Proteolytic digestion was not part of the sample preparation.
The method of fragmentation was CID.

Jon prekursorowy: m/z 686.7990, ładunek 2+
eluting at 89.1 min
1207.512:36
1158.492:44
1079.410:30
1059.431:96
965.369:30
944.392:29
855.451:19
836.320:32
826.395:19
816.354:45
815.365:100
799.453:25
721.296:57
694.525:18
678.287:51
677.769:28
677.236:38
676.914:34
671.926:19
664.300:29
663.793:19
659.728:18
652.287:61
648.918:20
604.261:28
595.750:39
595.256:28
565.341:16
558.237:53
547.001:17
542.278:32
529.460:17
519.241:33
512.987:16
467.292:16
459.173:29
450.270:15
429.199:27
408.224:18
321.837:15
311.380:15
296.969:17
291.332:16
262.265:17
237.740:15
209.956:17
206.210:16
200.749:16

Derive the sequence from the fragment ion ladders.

The precursor has m/z 686.7990 and charge 2+, which gives a neutral mass of 1371.583 Da.

From the C-terminus, the y series, with water plus one proton (19.018) as its origin:
y(n) 408.224: +389.206 = a gap (residues unknown)
y(n) 652.287: +244.063 = possibly D + E
y(n) 815.365: +163.078 = Y
y(n) 944.392: +129.027 = E
y(n) 1059.431: +115.039 = D
y(n) 1158.492: +99.061 = V
What is left from the last y ion to MH+: 214.10 = possibly D + V

b series, reading in from the N-terminus, initial value a proton (1.007):
b(n) 429.199: +428.192 = a gap (residues unknown)
b(n) 558.237: +129.038 = E
b(n) 721.296: +163.059 = Y
b(n) 836.320: +115.024 = D
b(n) 965.369: +129.049 = E
b(n) 1079.410: +114.041 = N
b(n) 1207.512: +128.102 = K
From the last b ion up to MH+ less water: 147.07 = F

So far the sequence reads (214.10 Da)VDEYDENKF, with masses in place of the unread parts.

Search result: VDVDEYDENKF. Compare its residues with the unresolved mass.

214.10 = VD (calculated 214.095)
The whole peptide comes to 1371.583 Da, against 1371.583 measured.

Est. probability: 0.99
Fragment assignments:
m/z 408.22: y3
m/z 652.29: y5
m/z 815.37: y6
m/z 944.39: y7
m/z 1059.43: y8
m/z 1158.49: y9
m/z 429.20: b4
m/z 558.24: b5
m/z 721.30: b6
m/z 836.32: b7
m/z 965.37: b8
m/z 1079.41: b9
m/z 1207.51: b10
m/z 604.26: b10++
m/z 595.26: b10-H2O++
m/z 595.75: b10-NH3++
m/z 678.29: p-NH3++
m/z 459.17: internal-DVDE